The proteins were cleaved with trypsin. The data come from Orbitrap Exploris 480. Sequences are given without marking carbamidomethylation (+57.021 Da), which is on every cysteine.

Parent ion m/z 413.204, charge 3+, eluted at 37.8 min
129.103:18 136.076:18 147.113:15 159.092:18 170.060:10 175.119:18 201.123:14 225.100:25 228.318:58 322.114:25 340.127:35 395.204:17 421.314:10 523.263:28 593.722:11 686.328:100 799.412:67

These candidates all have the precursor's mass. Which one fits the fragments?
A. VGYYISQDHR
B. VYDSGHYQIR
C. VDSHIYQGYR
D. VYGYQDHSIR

It's C: VDSHIYQGYR.

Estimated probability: 0.99
Interpreted peaks:
136.076	immonium Y
175.119	y1
225.100	internal SH
322.114	internal DSH-H2O
340.127	internal DSH
395.204	y3
523.263	y4
686.328	y5
799.412	y6